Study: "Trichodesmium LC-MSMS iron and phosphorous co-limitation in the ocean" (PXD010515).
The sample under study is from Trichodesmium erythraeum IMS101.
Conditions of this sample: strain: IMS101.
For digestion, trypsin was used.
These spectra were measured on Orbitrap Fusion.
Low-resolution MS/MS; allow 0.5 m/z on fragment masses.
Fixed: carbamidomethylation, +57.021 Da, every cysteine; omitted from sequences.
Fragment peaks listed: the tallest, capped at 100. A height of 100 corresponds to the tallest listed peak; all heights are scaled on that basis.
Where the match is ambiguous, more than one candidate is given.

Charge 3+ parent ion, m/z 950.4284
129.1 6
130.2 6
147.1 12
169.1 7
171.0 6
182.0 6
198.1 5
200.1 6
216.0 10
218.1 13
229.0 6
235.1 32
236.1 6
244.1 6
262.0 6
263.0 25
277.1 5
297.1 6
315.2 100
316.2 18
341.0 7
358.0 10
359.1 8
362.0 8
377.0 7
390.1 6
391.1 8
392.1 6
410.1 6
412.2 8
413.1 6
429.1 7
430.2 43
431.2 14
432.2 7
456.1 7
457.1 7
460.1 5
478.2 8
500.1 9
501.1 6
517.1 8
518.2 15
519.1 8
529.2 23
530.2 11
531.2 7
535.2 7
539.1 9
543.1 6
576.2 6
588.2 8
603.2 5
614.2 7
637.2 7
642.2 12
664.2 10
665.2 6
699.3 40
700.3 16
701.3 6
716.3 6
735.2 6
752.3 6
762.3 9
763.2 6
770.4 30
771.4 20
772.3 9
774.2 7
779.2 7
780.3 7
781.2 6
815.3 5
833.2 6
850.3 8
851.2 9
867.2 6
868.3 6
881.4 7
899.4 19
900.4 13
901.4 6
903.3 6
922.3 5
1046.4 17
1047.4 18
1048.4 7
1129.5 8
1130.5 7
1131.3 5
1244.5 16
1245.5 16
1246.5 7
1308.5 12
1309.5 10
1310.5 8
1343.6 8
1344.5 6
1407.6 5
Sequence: DFNTGFNAANNEFVDM[Oxidation]FEAGIVDPAK [0.99]
PTMs: oxidation on M16; Chemical formula: C126H181N31O43S; Calculated mass: 2848.2650 Da; Bond coverage: 16 of 25; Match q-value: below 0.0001; Organism: Trichodesmium erythraeum; Precursor neutral mass: 2848.263 Da
Interpreted peaks:
* 315.2 = y3
* 430.2 = y4
* 699.3 = y7
* 235.1 = a2
* 770.4 = y8
* 263.0 = b2
* 529.2 = y5
* 899.4 = y9
* 1046.4 = y10
* 700.3 = y7 isotope
* 518.2 = b5-17
* 431.2 = y4 isotope
* 900.4 = y9 isotope
* 218.1 = y2
* 642.2 = y6
* 1308.5 = y12
* 147.1 = y1
* 530.2 = y5 isotope
* 1309.5 = y12 isotope
* 216.0 = y4(2+)
* 664.2 = b6-18
* 762.3 = b14-18(2+)
* 517.1 = b5-18
* 850.3 = b8-17
* 478.2 = b4
* 412.2 = y4-18
* 377.0 = b3
* 881.4 = y9-18
* 535.2 = b5
* 779.2 = b7-17
* 297.1 = y3-18
* 200.1 = y2-18
* 1407.6 = y13
* 460.1 = b4-18